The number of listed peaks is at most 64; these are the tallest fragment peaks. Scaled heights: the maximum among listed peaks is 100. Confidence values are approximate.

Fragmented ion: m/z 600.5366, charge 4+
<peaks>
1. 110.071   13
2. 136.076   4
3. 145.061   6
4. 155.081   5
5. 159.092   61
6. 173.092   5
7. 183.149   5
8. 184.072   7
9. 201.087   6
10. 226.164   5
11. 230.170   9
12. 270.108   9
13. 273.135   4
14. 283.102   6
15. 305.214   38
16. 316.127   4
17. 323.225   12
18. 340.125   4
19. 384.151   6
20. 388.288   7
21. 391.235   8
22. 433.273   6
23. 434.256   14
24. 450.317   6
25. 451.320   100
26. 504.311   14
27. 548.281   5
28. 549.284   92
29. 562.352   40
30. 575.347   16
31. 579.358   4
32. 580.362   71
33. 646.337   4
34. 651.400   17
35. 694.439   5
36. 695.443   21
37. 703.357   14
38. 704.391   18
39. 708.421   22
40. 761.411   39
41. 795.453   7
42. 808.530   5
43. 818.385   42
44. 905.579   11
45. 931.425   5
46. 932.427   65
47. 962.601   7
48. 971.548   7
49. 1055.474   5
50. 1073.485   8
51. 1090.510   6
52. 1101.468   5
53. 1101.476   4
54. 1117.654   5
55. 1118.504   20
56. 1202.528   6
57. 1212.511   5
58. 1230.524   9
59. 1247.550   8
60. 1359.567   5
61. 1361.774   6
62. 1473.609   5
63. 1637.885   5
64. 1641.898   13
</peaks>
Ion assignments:
- 145.061: internal GS
- 155.081: internal PG
- 159.092: immonium W
- 173.092: internal AE-CO
- 201.087: internal AE
- 226.164: y1^2+
- 270.108: internal DPG
- 305.214: cleaved tag
- 316.127: internal WE
- 384.151: internal PGDN
- 434.256: b1
- 451.320: y1
- 549.284: b2
- 562.352: y2-H2O
- 580.362: y2
- 646.337: b3
- 651.400: y3
- 703.357: b4
- 708.421: y4
- 795.453: y5
- 818.385: b5
- 932.427: b6
- 1090.510: a7
- 1101.476: b7-NH3
- 1118.504: b7
- 1230.524: b8-NH3
- 1247.550: b8
- 1359.567: b9-NH3
- 1473.609: b11-NH3
Call: (+304.21)-EDPGDNWEEGGGGSGAEK(+304.21)
Certainty: confident, 99%
Elemental formula: C88[13C]14H153N23[15N]4O39 | Matched intensity: 69% | Bonds covered: 13 of 17 | Taxon: Rattus norvegicus | Stretches of unproven order: E9-G13

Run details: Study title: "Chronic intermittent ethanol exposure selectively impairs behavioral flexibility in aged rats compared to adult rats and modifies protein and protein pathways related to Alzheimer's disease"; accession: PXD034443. The biological material was derived from Rattus norvegicus. Conditions of this sample: material: hippocampus; time: young adult (8 weeks old at start); tmt mix: ethanol gavage and water gavage rats; fraction: 1. The sample was digested using trypsin. Data acquired on Q Exactive HF.